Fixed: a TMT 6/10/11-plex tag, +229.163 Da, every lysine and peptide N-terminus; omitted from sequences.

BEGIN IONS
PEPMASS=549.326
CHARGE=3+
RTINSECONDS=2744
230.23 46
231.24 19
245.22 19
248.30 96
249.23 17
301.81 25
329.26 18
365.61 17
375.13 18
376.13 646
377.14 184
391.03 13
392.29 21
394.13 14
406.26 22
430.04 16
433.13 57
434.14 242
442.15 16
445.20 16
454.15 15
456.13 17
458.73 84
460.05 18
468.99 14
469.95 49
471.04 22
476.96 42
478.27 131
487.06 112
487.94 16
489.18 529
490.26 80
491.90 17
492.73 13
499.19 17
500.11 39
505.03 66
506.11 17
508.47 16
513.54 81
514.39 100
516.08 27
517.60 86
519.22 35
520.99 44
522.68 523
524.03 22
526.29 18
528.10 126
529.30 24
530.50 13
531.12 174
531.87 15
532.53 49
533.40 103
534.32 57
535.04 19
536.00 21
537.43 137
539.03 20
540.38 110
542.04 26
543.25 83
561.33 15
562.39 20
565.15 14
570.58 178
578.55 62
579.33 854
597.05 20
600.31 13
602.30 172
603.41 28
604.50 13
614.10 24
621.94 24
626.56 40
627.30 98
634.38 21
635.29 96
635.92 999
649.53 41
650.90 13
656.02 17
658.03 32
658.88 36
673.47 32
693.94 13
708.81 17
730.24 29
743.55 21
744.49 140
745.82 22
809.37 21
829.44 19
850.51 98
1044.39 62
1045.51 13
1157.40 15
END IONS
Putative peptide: SQVNGNSGALIK, confident
Theoretical neutral mass: 1644.9565 Da
Intensity explained: 55%
Backbone bonds with an ion: 5 of 11
Order taken from the database: S1-S7
Fragment matches: 301.81: y3^2; 376.13: y1; 377.14: y1 M+1; 458.73: b7^2; 478.27: b8-H2O^2; 487.06: b8^2; 489.18: y2; 490.26: y2 M+1; 522.68: b9^2; 579.33: b10^2; 602.30: y3; 603.41: y3 M+1; 635.92: b11^2; 673.47: y4; 1044.39: b9; 1045.51: b9 M+1

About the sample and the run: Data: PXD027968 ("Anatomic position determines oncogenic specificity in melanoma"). Species sampled: Homo sapiens. Sample details: strain: WM3918; material: melanoma cells; genotype: CRKL overexpression; extract: anti-V5 immunoprecipitation; multiplexed groups: V5-tagged CRKL bait (6 replicates) and untagged CRKL control (5 replicates). Protein digestion was performed with trypsin. Instrument: Orbitrap Fusion Lumos (fragmentation by CID). Fragment m/z values are accurate only to about 0.5.